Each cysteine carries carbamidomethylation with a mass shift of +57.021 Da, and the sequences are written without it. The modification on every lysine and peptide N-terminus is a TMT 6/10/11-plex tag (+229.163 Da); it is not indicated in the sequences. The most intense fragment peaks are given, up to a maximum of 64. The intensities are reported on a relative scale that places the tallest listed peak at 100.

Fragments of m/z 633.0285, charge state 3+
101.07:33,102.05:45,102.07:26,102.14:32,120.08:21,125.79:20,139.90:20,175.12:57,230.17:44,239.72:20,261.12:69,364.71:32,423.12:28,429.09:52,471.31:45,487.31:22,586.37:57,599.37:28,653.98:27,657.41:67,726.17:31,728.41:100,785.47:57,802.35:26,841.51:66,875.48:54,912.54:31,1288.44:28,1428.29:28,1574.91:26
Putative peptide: LQQELAEAQAALQVR
ID confidence: firm, 99%
Mods: only the fixed ones
Error: +0.3 ppm
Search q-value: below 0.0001
Protein's organism: Rattus norvegicus
Precursor neutral mass: 1896.064 Da
Annotated peaks:
b_4	728.41
y_6	657.41
b_5	841.51
y_7	785.47
y_1	175.12
y_5	586.37
E immonium	102.05
b_2	471.31
cleaved tag	230.17
Q immonium	101.07
b_6	912.54
b_3	599.37

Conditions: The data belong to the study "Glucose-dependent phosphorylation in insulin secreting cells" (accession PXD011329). Taxonomy: Rattus norvegicus. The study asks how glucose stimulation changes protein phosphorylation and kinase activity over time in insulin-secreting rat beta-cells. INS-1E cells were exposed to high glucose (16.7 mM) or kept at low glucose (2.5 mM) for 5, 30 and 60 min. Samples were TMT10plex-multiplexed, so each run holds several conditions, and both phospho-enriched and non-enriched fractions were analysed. Experimental condition: strain: INS-1E; material: cell lysate; medium: Krebs-Ringer bicarbonate HEPES buffer; multiplexed conditions: high glucose 16.7 mM and low glucose 2.5 mM at 5, 30 and 60 min. Digest: trypsin. Spectra from LTQ Orbitrap Elite.